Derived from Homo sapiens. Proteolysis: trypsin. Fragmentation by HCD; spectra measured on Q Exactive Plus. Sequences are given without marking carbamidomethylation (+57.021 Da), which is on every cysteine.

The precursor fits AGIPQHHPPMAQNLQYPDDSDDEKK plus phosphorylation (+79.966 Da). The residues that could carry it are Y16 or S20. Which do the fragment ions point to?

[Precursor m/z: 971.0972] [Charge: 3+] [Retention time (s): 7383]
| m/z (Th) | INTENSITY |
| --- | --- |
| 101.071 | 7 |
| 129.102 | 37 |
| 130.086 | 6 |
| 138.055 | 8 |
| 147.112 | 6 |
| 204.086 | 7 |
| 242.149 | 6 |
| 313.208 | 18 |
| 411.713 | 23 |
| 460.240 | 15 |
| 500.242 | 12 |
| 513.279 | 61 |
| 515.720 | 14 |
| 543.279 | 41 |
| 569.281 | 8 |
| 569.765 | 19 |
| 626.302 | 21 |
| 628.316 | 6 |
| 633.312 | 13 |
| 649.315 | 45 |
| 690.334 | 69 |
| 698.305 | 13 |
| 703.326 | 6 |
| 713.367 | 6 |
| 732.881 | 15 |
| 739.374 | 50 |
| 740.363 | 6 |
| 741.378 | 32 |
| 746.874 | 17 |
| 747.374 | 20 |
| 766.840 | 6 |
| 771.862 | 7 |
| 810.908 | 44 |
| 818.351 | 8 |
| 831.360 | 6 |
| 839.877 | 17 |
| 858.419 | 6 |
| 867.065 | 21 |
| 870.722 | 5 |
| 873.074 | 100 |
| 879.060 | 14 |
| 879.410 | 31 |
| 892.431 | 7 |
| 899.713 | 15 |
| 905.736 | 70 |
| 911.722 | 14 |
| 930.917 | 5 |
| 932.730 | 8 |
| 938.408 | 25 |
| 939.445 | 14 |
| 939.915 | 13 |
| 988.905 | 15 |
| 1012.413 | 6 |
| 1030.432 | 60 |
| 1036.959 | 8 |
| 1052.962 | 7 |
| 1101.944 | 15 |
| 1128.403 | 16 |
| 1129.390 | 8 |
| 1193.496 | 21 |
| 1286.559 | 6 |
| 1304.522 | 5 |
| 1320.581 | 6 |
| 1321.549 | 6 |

Compatible with b16^2 at 892.431 and y9 at 1128.403: S20. Not compatible: Y16. The modified site is S20, giving AGIPQHHPPMAQNLQYPDDS(ph)DDEKK.

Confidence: confident
Fragment matches: a2 at 101.07, y1-H2O at 129.10, y1-NH3 at 130.09, y1 at 147.11, b3 at 242.15, y9-H3PO4^2 at 515.72, b11^2 at 569.28, b12^2 at 633.31, b13^2 at 690.33, y6-H3PO4 at 703.33, b7 at 741.38, b14^2 at 746.87, b14^2 M+1 at 747.37, b15^2 at 810.91, y7-H3PO4 at 818.35, b16^2 at 892.43, y16-H3PO4^2 at 939.92, y16^2 at 988.91, y9-H3PO4 at 1030.43, y18-H3PO4^2 at 1036.96, y9 at 1128.40, y10-H3PO4 at 1193.50, y22-H3PO4^2 at 1286.56, y11-H3PO4 at 1321.55